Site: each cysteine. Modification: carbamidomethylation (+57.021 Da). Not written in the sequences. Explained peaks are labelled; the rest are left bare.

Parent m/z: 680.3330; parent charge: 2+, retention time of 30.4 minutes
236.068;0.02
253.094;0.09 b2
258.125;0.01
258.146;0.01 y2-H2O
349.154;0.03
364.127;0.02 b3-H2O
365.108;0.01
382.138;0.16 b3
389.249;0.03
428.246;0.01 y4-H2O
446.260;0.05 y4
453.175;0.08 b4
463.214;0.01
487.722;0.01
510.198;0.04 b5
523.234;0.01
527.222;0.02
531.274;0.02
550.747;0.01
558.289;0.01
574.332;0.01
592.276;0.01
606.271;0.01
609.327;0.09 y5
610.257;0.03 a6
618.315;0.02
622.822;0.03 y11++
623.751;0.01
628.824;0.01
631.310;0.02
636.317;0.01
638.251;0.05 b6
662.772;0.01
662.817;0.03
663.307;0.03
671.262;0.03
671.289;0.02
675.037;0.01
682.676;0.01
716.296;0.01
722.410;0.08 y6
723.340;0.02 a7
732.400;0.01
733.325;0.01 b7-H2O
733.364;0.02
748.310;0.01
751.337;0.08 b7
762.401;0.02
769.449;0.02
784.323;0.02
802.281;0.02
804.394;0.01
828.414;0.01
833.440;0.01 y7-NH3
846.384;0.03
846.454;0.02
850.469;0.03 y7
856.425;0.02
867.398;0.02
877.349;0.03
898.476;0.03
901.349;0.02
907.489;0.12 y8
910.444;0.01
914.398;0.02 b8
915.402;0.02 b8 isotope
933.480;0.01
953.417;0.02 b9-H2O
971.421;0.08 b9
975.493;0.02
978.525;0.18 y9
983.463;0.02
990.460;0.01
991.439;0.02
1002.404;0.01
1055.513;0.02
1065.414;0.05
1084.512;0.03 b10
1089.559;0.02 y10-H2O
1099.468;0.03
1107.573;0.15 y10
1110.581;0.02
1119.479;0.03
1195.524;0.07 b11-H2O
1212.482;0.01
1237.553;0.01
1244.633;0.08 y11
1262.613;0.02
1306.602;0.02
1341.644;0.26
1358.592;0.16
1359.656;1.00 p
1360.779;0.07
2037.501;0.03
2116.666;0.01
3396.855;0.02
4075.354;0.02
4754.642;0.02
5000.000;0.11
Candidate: DHEAGQLYGLEK
Conf.: almost certain, 99%
Modified residues: none; Precursor mass error: +3.5 ppm; Matched intensity: 60%; Bond coverage: 10 of 11; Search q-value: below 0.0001; Order not shown by the fragments: E11-K12

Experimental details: Species of origin: Adineta vaga. Sample details: material: whole animal soluble protein extract. Protease used: trypsin. The mass spectrometer used for acquisition was timsTOF Pro.